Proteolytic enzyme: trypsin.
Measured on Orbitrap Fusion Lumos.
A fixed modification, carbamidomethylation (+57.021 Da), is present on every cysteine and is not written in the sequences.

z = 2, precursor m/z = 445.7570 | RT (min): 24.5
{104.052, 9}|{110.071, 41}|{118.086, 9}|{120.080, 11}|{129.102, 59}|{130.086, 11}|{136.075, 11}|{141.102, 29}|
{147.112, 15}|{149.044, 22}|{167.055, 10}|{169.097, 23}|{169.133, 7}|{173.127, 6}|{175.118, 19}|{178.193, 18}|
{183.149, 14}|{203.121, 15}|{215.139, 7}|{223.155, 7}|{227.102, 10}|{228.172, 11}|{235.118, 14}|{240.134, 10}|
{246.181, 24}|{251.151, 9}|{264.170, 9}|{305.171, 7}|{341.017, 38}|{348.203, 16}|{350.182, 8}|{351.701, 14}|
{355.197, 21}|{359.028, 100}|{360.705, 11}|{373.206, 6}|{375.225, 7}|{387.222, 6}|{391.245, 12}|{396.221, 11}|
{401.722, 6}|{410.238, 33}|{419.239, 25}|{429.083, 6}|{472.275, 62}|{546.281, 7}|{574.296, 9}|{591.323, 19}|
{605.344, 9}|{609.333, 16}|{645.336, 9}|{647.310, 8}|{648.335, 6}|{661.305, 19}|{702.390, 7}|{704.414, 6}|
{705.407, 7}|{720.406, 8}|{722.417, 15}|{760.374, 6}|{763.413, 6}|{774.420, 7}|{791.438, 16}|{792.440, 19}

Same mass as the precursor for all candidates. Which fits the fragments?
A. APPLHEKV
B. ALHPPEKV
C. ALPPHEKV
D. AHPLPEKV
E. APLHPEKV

E - APLHPEKV. For the b and y ions, the match counts are 8 for A, 8 for B, 8 for C, 8 for D and 12 for E.

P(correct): 99%
Identified fragments:
| m/z | ion |
|---|---|
| 110.071 | immonium H |
| 118.086 | y1 |
| 141.102 | a2 |
| 169.097 | b2 |
| 228.172 | y2-H2O |
| 246.181 | y2 |
| 264.170 | b3-H2O |
| 305.171 | y5++ |
| 348.203 | int PLH |
| 355.197 | int PEK |
| 375.225 | y3 |
| 387.222 | b7++ |
| 391.245 | a4 |
| 401.722 | y7-NH3++ |
| 410.238 | y7++ |
| 419.239 | b4 |
| 472.275 | y4 |
| 574.296 | int PLHPE |
| 591.323 | y5-H2O |
| 609.333 | y5 |
| 645.336 | b6 |
| 702.390 | int PLHPEK |
| 704.414 | y6-H2O |
| 722.417 | y6 |